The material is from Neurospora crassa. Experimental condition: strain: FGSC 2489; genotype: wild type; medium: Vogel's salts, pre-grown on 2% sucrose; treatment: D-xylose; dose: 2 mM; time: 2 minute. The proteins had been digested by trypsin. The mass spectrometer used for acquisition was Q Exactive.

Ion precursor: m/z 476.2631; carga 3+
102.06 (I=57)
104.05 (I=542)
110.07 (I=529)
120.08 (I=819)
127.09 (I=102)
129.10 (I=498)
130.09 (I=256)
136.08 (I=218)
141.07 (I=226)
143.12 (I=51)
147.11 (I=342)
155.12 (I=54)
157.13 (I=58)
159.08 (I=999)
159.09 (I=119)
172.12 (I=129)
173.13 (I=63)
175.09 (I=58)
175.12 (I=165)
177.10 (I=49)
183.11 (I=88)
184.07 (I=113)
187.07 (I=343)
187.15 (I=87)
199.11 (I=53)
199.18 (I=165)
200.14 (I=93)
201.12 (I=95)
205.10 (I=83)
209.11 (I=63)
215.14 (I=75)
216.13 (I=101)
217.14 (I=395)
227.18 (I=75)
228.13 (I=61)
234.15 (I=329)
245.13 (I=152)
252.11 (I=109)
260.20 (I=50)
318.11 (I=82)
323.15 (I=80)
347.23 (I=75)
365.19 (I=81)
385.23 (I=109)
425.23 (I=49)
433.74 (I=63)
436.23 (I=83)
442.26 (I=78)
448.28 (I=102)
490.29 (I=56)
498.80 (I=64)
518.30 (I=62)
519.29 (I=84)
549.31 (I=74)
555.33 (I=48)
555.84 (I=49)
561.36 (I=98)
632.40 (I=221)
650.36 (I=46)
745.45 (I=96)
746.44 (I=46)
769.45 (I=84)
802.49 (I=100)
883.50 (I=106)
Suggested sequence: DAMLLNHALTLSK (confidence 0.99)
Mods: none
Chemical formula: C62H107N17O19S
Calculated mass: 1425.7650 Da
Error: +1.7 ppm
Bond coverage: 11 of 12
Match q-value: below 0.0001
From protein: Annexin ANXC4 (NCU02139, Q7SE37)
Location: 681-693
Interpreted peaks: 104.05 = imm(M), 110.07 = imm(H), 129.10 = y1-H2O, 130.09 = y1-NH3, 147.11 = y1, 159.08 = a2, 173.13 = int. LS-CO, 183.11 = int. LS-H2O, 187.07 = b2, 187.15 = int. LT-CO, 199.18 = int. LL-CO, 200.14 = int. LN-CO, 201.12 = int. LS, 215.14 = int. LT, 216.13 = y2-H2O, 217.14 = int. ML-CO, 227.18 = int. LL, 228.13 = int. LN, 234.15 = y2, 245.13 = int. ML, 252.11 = int. NH, 318.11 = b3, 323.15 = int. NHA, 347.23 = y3, 365.19 = int. LNH, 385.23 = y7++, 433.74 = y8-NH3++, 436.23 = int. LNHA, 442.26 = y8++, 448.28 = y4, 490.29 = y9-NH3++, 498.80 = y9++, 555.33 = y10++, 555.84 = y10++ isotope, 561.36 = y5, 632.40 = y6, 769.45 = y7, 883.50 = y8